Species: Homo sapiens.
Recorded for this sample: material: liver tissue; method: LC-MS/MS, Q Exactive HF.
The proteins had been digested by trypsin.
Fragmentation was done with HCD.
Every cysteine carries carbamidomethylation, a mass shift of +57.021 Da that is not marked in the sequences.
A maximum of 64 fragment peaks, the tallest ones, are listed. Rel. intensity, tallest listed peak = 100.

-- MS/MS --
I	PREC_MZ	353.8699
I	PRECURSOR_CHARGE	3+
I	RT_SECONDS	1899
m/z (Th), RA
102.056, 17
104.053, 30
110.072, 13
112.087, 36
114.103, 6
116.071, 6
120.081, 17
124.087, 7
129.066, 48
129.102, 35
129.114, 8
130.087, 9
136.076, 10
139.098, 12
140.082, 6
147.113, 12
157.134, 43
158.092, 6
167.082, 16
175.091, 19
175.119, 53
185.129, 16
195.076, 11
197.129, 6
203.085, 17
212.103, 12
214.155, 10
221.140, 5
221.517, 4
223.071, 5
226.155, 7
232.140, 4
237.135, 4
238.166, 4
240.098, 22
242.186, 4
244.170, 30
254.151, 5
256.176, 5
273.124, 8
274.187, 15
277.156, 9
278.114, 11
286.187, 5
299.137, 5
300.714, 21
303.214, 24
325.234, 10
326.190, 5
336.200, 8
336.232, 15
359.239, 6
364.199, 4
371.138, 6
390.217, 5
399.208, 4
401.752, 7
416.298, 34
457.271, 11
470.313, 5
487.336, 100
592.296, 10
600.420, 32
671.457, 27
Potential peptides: {"EQMAIALKR": "99%"}
Elemental formula: C45H82N14O13S
Error: -2.6 ppm
Matched intensity: 61%
Cleavages seen: 7 of 8
Source protein: KN motif and ankyrin repeat domain-containing protein 1 (KANK1, Q14678)
Taxon: Homo sapiens
Matched peaks:
* 102.056 = a1
* 104.053 = M immonium
* 112.087 = R-NH3 immonium
* 129.114 = R immonium
* 157.134 = int(AI-CO)
* 158.092 = y1-NH3
* 175.091 = int(MA-CO)
* 175.119 = y1
* 185.129 = int(AI)
* 203.085 = int(MA)
* 240.098 = b2-H2O
* 242.186 = int(LK)
* 244.170 = y4++
* 286.187 = y2-NH3
* 300.714 = y5++
* 303.214 = y2
* 336.232 = y6++
* 371.138 = b3-H2O
* 401.752 = y7++
* 416.298 = y3
* 457.271 = y8-NH3++
* 470.313 = y4-NH3
* 487.336 = y4
* 600.420 = y5
* 671.457 = y6